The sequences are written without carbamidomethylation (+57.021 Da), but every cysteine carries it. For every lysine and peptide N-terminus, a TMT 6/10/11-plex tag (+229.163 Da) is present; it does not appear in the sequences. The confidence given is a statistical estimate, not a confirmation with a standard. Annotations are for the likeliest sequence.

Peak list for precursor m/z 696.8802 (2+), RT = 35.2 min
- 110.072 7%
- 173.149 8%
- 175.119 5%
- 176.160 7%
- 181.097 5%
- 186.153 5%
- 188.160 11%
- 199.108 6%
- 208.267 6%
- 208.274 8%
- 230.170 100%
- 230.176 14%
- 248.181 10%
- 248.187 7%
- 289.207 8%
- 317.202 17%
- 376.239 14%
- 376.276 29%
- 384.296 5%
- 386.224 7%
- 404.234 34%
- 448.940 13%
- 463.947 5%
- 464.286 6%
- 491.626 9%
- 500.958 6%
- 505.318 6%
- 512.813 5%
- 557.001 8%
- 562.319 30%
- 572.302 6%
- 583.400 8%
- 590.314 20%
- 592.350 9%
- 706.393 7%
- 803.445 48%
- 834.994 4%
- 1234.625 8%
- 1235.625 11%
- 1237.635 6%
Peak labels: 376.276 y1 +K; 505.318 y2 +E; 592.350 y3 +S; 706.393 y4 +N; 803.445 y5 +P; 317.202 b1 +S; 404.234 b2 +S; 590.314 b3 +W; 386.224 b2-H2O; 572.302 b3-H2O; 289.207 a1; 376.239 a2; 562.319 a3; 230.170 intact tag
Leading candidate: SSWPNSEK
Estimated probability: 99%
Runners-up: nothing close
Modifications: only the fixed ones | Formula: C56[13C]8H99N13[15N]2O19 | Calculated mass: 1391.7451 Da | Share of listed intensity explained: 63% | Bond coverage: 7 of 7 | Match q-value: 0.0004 | Protein match: Unconventional myosin-Vb (MYO5B, Q9ULV0) | Location: 1289-1296 | Species: Homo sapiens | Residues the ladder does not order: none

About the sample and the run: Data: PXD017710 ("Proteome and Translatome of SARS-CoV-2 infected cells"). This one is from Homo sapiens. The sample: run type: fraction series; material: cells; fraction: 5. Protease for the digest: trypsin. Fragmentation was carried out by HCD, with Q Exactive HF as the instrument.